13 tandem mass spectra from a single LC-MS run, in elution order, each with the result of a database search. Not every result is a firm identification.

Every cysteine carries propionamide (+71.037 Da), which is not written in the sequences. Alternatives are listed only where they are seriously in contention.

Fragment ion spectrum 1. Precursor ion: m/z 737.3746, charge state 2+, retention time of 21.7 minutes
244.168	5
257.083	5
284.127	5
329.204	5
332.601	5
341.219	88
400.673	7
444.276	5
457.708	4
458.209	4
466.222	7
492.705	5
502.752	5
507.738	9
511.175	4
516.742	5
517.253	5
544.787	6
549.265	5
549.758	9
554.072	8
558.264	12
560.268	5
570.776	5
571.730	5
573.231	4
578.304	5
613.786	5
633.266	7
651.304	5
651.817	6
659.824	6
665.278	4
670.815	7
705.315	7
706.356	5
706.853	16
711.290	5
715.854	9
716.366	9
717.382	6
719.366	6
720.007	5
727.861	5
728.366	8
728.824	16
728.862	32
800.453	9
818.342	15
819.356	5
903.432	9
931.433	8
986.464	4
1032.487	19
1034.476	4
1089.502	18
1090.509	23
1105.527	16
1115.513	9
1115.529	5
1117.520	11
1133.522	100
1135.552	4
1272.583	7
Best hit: RQEMESGITTPPK - 0.99
Explained intensity: 55%
Peak labels:
  1133.522 b10+
  341.219 y3+
  728.862 p-NH3++
  1032.487 b9+
  1105.527 a10+
  818.342 b7+
  558.264 b10-H2O++
  507.738 b9-H2O++
  1115.513 b10-H2O+
  903.432 a8+
  800.453 y8+
  728.366 p-H2O++
  931.433 b8+
  400.673 b7-H2O++
  466.222 b8++
  244.168 y2+
  516.742 b9++
  458.209 b8-NH3++ isotope
  457.708 b8-NH3++

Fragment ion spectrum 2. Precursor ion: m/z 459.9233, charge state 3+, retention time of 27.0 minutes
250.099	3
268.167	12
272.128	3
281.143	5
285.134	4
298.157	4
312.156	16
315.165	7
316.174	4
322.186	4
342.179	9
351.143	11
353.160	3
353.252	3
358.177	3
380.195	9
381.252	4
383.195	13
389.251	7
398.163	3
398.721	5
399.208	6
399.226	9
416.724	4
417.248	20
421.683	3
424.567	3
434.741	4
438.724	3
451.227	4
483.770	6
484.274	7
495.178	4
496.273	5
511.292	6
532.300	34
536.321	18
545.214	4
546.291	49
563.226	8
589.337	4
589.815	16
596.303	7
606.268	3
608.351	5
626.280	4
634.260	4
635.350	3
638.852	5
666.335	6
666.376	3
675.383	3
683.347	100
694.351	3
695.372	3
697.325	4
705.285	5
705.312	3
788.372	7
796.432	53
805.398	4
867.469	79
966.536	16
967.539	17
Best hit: AKDPVALHELER - 0.99
Explained intensity: 69%
Peak labels:
  683.347 y5+
  867.469 y7+
  796.432 y6+
  546.291 y4+
  532.300 y9++
  417.248 y3+
  967.539 y8+ isotope
  966.536 y8+
  589.815 y10++
  312.156 internal-DPV
  383.195 internal-DPVA
  268.167 internal-PVA
  342.179 y5++
  380.195 internal-LHE
  315.165 b3+
  511.292 b5+
  483.770 y8++
  398.721 y6++
  322.186 internal-ALH
  381.252 internal-PVAL

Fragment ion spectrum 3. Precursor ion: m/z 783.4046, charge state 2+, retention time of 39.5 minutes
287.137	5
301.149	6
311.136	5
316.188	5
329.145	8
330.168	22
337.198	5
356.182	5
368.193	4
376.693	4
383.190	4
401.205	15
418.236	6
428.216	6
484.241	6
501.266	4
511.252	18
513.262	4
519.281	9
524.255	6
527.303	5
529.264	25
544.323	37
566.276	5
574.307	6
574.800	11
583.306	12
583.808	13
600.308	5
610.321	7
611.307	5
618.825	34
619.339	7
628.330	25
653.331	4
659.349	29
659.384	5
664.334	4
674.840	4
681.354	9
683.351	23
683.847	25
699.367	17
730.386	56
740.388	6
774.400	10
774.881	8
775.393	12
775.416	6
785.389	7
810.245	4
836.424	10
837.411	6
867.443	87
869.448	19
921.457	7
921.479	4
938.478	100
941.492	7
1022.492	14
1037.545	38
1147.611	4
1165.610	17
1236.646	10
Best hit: SLEAQVAHADQQLR - 0.99
Explained intensity: 83%
Peak labels:
  938.478 y8+
  867.443 y7+
  730.386 y6+
  1037.545 y9+
  544.323 y4+
  618.825 y11++
  659.349 y5+
  683.847 y12++ isotope
  529.264 b5+
  628.330 b6+
  683.351 y12++
  330.168 b3+
  511.252 b5-H2O+
  1165.610 y10+
  699.367 b7+
  401.205 b4+
  1022.492 b10+
  583.808 y10++ isotope
  583.306 y10++
  574.800 y10-NH3++
  836.424 b8+
  1236.646 y11+
  774.400 p-H2O++
  519.281 y9++
  681.354 b7-H2O+
  329.145 internal-EAQ
  774.881 p-NH3++
  610.321 b6-H2O+
  921.457 y8-NH3+
  428.216 internal-EAQV
  574.307 y10-H2O++
  611.307 b6-NH3+
  527.303 y4-NH3+
  311.136 internal-EAQ-H2O
  674.840 y12-NH3++
  383.190 b4-H2O+
  1147.611 y10-H2O+
  501.266 a5+

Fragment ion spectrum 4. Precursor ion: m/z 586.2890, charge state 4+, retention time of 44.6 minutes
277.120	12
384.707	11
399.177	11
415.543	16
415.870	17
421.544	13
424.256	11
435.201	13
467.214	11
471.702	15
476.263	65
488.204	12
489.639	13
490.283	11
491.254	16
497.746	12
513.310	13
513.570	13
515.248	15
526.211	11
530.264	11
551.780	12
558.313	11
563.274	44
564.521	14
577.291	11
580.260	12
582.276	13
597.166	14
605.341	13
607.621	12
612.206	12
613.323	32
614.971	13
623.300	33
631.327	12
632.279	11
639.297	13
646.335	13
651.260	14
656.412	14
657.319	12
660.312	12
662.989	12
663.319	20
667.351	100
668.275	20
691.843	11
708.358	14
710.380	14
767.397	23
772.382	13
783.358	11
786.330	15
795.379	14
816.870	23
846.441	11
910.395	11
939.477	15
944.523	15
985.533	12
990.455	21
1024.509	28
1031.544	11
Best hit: DAGLHCLELGHTGEAGPHAMVR - 0.90
Explained intensity: 32%
Peak labels:
  476.263 y4+
  563.274 y11++
  623.300 y12-NH3++
  613.323 y5+
  1024.509 y10+
  767.397 y7+
  816.870 b16++
  668.275 b6+
  710.380 y6+
  421.544 y12+++
  772.382 y15-H2O++
  660.312 y13++
  530.264 internal-CLEL
  910.395 b8+

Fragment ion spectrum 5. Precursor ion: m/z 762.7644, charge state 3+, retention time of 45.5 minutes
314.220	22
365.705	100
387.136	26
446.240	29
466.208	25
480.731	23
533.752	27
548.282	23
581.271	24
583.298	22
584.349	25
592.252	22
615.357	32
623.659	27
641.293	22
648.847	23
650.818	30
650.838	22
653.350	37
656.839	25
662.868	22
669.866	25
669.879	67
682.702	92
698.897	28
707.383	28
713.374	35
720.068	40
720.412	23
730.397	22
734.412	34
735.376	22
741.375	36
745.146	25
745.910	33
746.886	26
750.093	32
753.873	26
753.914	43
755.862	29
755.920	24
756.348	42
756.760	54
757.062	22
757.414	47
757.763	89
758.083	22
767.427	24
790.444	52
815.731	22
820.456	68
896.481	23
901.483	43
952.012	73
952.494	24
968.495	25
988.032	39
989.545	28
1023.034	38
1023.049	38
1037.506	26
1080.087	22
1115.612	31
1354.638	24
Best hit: KLAAGHELQPLAIVDQRPSSR - 0.90
Explained intensity: 29%
Peak labels:
  365.705 y6++
  952.012 y17++
  820.456 b8+
  669.879 y12++
  756.760 p-H2O+++
  790.444 y14++
  720.068 y20+++
  1023.049 y19++
  713.374 y6-NH3+
  615.357 b12++
  446.240 y4+
  707.383 b7+
  730.397 y6+

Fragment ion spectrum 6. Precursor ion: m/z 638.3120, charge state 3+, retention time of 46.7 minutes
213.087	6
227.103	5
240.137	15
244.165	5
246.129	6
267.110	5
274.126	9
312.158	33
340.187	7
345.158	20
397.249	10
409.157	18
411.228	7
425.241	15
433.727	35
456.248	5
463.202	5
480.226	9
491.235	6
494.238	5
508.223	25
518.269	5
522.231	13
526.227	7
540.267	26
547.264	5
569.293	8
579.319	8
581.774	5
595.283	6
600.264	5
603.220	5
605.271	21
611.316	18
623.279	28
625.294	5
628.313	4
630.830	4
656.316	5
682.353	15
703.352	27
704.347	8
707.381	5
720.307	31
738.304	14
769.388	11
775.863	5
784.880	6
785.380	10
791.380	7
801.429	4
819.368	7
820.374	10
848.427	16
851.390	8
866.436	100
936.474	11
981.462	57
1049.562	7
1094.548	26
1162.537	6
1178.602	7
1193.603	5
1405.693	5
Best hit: VCAYPDVIDPSAHETPK - 0.99
Explained intensity: 75%
Peak labels:
  866.436 y8+
  981.462 y9+
  433.727 y8++
  312.158 internal-PDV
  720.307 b6+
  623.279 internal-PSAHET
  703.352 y13++
  540.267 internal-PDVID
  1094.548 y10+
  508.223 b4+
  605.271 b5+
  345.158 b3+
  611.316 y5+
  409.157 internal-CAY
  848.427 y8-H2O+
  682.353 y6+
  425.241 internal-PDVI
  522.231 internal-PSAHE
  769.388 y7+
  785.380 y14++ isotope
  480.226 a4+
  274.126 b2+
  819.368 b7+
  791.380 a7+
  491.235 y9++
  246.129 a2+
  213.087 internal-PD
  784.880 y14++
  267.110 internal-HE
  456.248 y4-H2O+
  1405.693 y13+
  1193.603 y11+
  775.863 b14-H2O++
  244.165 y2+

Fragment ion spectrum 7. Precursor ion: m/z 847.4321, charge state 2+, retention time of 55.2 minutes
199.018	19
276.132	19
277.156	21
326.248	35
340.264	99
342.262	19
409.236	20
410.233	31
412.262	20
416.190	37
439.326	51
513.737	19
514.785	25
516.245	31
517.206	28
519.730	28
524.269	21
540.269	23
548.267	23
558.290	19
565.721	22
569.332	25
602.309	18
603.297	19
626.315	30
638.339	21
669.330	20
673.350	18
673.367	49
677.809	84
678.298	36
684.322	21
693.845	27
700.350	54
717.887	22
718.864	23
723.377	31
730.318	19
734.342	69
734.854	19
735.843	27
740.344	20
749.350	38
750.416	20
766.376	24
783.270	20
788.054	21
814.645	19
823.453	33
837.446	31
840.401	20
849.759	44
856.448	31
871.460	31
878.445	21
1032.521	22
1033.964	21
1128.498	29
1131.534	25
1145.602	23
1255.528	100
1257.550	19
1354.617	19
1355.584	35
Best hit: LLLVGGCETAEVGM(+15.99)SK - 0.90
Explained intensity: 26%
Peak labels:
  1255.528 y12+
  340.264 b3+
  677.809 y13++
  734.342 y14++
  439.326 b4+
  856.448 b8+
  1354.617 y13+
  602.309 y6-CH4SO+
  673.350 y7-CH4SO+

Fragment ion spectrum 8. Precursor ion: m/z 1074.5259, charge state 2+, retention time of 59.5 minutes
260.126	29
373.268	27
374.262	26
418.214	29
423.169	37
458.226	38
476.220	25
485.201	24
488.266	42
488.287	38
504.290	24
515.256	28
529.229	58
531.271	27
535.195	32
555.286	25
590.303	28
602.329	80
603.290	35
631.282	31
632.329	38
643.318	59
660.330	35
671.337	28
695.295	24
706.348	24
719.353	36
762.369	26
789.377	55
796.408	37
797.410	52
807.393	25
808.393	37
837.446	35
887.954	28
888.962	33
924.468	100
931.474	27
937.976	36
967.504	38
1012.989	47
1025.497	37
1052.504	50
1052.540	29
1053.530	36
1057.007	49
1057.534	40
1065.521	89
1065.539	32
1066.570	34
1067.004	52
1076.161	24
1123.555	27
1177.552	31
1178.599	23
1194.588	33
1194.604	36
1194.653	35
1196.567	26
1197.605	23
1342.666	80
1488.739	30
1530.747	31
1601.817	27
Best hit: ESGTTALFFAAQQGHNDVVR - 0.99
Explained intensity: 35%
Peak labels:
  924.468 y8+
  1065.521 p-H2O++
  602.329 y5+
  529.229 b6-H2O+
  789.377 b8-H2O+
  488.287 y4+
  632.329 a7+
  1025.497 b10+
  796.408 y7+
  937.976 y17++
  1194.604 y11+
  660.330 b7+
  1488.739 y13+
  260.126 internal-GTT
  1052.540 y9+
  671.337 y12++
  1123.555 y10+
  1601.817 y14+
  807.393 b8+

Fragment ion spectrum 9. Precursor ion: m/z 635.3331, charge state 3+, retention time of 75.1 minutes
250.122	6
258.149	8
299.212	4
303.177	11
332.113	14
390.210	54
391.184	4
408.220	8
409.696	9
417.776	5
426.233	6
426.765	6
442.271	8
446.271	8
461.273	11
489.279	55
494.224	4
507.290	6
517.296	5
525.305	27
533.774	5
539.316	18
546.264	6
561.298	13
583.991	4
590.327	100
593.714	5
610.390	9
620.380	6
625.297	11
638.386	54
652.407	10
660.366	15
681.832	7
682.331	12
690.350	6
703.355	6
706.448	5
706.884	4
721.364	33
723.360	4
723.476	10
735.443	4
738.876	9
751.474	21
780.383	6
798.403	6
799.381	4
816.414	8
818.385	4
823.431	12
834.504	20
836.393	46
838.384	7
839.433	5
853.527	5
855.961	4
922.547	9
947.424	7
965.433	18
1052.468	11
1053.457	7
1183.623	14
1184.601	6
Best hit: VPLSQLLTSEDMTVSQR - 0.99
Explained intensity: 69%
Peak labels:
  590.327 y5+
  489.279 y4+
  638.386 b6+
  390.210 y3+
  836.393 y7+
  721.364 y6+
  525.305 b5+
  751.474 b7+
  834.504 b8-H2O+
  539.316 internal-PLSQL
  965.433 y8+
  1183.623 b11+
  625.297 y11-NH3++
  303.177 y2+
  1052.468 y9+
  723.476 a7+
  652.407 internal-PLSQLL
  610.390 a6+
  409.696 y7-H2O++
  947.424 y8-H2O+
  681.832 y12-NH3++
  703.355 y6-H2O+
  426.233 internal-PLSQ
  507.290 b5-H2O+
  620.380 b6-H2O+
  690.350 y12++
  818.385 y7-H2O+

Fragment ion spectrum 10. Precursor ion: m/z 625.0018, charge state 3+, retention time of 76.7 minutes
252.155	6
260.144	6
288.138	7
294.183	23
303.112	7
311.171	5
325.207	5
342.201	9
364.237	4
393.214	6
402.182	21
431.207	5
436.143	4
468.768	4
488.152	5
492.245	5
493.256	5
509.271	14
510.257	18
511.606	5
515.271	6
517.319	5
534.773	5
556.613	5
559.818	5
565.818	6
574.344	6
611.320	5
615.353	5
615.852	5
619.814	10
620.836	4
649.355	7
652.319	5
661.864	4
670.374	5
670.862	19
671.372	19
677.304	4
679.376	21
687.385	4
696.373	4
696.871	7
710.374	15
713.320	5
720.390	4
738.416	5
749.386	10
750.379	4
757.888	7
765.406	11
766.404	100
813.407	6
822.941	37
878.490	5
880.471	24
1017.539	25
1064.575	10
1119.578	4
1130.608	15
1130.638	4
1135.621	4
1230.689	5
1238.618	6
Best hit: EVICQVLHLGTVTDFK - 0.99
Explained intensity: 64%
Peak labels:
  766.404 y13++
  822.941 y14++
  1017.539 y9+
  880.471 y8+
  294.183 y2+
  402.182 internal-CQV
  679.376 y12++
  670.862 y12-NH3++
  510.257 y4+
  1130.608 y10+
  710.374 y6+
  509.271 y9++
  749.386 y7-H2O+
  342.201 b3+
  288.138 internal-IC
  303.112 internal-CQ
  757.888 y13-NH3++
  565.818 y10++
  260.144 internal-IC-CO
  615.852 y11++ isotope
  670.374 y12-H2O++
  492.245 y4-H2O+
  615.353 y11++
  364.237 internal-LHL
  750.379 y7-NH3+

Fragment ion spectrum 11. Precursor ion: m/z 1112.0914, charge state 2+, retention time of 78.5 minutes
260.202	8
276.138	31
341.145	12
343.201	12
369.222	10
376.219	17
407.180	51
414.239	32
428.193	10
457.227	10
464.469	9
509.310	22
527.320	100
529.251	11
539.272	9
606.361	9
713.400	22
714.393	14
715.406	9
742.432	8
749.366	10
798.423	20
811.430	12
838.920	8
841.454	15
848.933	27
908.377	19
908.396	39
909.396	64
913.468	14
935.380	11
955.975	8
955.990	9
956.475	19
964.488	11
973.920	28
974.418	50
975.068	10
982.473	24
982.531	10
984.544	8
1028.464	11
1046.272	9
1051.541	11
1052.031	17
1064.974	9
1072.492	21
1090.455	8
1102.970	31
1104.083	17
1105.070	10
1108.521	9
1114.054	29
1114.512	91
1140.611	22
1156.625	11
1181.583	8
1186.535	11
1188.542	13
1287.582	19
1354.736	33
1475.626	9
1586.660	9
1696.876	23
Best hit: LALTQPCALTALDQGPSPSLR - 0.90
Explained intensity: 30%
Peak labels:
  527.320 b5+
  1354.736 y13+
  414.239 internal-ALTQ
  848.933 y16++
  1696.876 y16+
  713.400 y7+
  509.310 b5-H2O+
  1140.611 y11+
  798.423 b7+
  956.475 y9+
  841.454 y8+
  343.201 internal-LTQ
  1051.541 y10-H2O+
  982.531 b9+
  606.361 b6-H2O+

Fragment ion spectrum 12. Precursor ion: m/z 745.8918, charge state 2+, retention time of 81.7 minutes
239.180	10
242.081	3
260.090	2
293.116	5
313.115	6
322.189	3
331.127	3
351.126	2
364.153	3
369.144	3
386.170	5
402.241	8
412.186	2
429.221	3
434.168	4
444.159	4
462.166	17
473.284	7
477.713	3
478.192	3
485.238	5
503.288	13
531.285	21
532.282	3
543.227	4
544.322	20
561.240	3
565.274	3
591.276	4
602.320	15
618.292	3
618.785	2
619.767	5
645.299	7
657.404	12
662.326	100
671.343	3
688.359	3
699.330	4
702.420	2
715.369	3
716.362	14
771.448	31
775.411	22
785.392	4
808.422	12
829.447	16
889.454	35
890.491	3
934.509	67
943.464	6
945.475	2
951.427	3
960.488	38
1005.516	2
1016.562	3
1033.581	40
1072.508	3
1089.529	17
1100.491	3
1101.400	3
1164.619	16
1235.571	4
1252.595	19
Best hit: TLCDVILMVQER - 0.75
Peak labels:
  662.326 y5+
  960.488 b8+
  775.411 y6+
  531.285 y4+
  829.447 b7+
  716.362 b6+
  645.299 y5-NH3+

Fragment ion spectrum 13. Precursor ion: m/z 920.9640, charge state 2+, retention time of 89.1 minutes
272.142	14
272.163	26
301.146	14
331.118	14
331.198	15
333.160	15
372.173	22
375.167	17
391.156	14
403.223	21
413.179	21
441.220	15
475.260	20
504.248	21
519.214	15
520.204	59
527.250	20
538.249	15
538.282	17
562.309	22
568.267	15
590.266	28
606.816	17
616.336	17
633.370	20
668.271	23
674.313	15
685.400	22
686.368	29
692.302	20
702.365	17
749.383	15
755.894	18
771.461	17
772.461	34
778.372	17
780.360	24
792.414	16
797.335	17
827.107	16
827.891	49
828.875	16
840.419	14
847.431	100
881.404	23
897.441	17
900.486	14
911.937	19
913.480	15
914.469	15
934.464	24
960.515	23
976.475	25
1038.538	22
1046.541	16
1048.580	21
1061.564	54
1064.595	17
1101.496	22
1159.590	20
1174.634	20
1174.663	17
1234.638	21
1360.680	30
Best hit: FEQDFLTIGDLQLCK - 0.90
Explained intensity: 28%
Peak labels:
  847.431 y7+
  520.204 b4+
  1061.564 y9+
  272.163 internal-TIG
  976.475 b8-H2O+
  780.360 b6+
  881.404 b7+
  960.515 y8+
  562.309 y4+
  504.248 internal-QDFL
  1174.663 y10+

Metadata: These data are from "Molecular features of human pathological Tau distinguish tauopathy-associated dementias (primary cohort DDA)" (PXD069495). The sample originates from Homo sapiens. Sample conditions: material: cerebral cortex; clinical group: chronic traumatic encephalopathy; extract: sarkosyl-insoluble fraction. Protease used: trypsin. Data were collected on timsTOF Pro.